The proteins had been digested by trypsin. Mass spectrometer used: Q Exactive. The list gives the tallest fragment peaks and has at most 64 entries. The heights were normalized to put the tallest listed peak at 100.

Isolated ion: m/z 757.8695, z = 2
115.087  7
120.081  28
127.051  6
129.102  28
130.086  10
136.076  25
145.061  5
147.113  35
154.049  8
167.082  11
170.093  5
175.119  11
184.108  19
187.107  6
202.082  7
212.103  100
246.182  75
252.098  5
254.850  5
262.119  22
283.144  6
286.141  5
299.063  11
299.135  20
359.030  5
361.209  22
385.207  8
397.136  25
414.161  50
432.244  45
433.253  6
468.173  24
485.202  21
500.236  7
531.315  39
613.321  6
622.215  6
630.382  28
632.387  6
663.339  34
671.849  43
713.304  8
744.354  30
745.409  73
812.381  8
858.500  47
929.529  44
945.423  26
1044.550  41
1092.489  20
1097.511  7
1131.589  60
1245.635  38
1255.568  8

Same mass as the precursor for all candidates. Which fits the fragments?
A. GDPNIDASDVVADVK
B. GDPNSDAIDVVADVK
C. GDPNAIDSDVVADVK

B, peptide GDPNSDAIDVVADVK. The number of matched b and y ions is 10 for A, 13 for B and 10 for C.

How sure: confident
Peak assignments:
* 212.103 = internal PN
* 246.182 = y(2)+
* 745.409 = y(7)+
* 1131.589 = y(11)+
* 414.161 = internal DPNS
* 858.500 = y(8)+
* 432.244 = y(4)+
* 929.529 = y(9)+
* 671.849 = y(13)++
* 1044.550 = y(10)+
* 531.315 = y(5)+
* 1245.635 = y(12)+
* 147.113 = y(1)+
* 663.339 = y(13)-NH3++
* 129.102 = y(1)-H2O+
* 630.382 = y(6)+
* 361.209 = y(3)+
* 485.202 = internal PNSDA
* 299.135 = internal PNS
* 184.108 = internal PN-CO
* 130.086 = y(1)-NH3+
* 385.207 = internal DVVA
* 202.082 = internal NS
* 145.061 = a(2)+
* 286.141 = internal VAD
* 252.098 = b(3)-H2O+